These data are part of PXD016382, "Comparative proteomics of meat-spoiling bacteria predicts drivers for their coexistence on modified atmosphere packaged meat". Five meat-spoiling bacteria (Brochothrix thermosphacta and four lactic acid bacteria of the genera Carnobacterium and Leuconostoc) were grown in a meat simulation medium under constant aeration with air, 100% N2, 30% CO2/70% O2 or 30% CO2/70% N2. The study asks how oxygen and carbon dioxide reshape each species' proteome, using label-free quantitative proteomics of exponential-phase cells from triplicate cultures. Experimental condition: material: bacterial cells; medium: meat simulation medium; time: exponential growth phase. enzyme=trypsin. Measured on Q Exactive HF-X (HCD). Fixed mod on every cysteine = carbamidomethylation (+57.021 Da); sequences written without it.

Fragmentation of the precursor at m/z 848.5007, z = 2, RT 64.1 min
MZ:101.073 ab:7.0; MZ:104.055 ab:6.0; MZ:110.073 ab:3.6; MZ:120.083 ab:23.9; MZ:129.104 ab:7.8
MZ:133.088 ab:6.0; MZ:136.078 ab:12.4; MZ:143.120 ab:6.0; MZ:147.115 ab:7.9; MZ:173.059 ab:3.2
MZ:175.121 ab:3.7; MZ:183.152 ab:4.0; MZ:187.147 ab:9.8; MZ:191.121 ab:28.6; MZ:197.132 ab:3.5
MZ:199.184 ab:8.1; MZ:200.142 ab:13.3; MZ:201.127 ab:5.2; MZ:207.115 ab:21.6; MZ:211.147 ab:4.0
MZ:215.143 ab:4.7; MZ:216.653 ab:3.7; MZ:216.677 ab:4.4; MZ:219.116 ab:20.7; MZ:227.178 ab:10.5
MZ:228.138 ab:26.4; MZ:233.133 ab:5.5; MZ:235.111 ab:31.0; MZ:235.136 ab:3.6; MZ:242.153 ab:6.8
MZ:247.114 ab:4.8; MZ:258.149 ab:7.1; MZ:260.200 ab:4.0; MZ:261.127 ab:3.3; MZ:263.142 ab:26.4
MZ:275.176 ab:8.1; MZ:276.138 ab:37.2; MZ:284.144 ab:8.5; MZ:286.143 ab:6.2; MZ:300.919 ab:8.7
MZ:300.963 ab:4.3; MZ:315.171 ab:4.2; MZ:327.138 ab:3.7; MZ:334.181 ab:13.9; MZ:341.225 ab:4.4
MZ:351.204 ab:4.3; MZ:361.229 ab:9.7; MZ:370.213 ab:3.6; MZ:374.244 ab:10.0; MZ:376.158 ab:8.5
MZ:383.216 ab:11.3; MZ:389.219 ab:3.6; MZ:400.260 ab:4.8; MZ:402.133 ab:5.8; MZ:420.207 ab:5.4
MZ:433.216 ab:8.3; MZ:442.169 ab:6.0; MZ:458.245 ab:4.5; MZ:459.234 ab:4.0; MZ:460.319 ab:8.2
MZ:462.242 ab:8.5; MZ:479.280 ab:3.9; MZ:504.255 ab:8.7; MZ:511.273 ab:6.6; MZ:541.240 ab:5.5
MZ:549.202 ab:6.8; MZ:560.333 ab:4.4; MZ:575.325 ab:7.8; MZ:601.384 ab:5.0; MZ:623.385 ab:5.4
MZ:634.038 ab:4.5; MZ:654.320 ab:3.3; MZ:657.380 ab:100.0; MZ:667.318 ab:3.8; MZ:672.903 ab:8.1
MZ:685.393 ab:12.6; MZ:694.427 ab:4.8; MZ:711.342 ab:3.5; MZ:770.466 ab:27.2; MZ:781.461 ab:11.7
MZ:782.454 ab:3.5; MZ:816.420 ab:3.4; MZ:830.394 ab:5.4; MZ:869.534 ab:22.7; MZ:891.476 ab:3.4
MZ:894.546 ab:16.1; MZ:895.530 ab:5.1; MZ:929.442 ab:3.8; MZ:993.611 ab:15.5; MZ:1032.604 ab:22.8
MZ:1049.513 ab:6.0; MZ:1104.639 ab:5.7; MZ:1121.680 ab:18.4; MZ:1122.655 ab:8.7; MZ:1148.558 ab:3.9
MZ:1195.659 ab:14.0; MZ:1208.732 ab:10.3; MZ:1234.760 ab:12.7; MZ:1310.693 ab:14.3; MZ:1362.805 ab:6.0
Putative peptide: SFVQLQVISAYSLLK (near certain)
Modifications: none
Formula: C80H130N18O22
Theoretical neutral mass: 1694.9607 Da
Precursor mass error: +15.4 ppm
Intensity explained: 26%
Neutral mass: 1694.987 Da
Order not shown by the fragments: S1-F2, S12-L13
Fragment annotation: [(101.073, "imm Q"), (120.083, "imm F"), (129.104, "y1-H2O"), (136.078, "imm Y"), (147.115, "y1"), (207.115, "a2"), (235.111, "b2"), (260.200, "y2"), (334.181, "b3"), (341.225, "int(VQL)"), (370.213, "int(QLQ)"), (460.319, "y4"), (462.242, "b4"), (575.325, "b5"), (623.385, "y5"), (672.903, "y12-H2O 2+"), (694.427, "y6"), (781.461, "y7"), (894.546, "y8"), (993.611, "y9"), (1104.639, "y10-NH3"), (1121.680, "y10"), (1234.760, "y11")]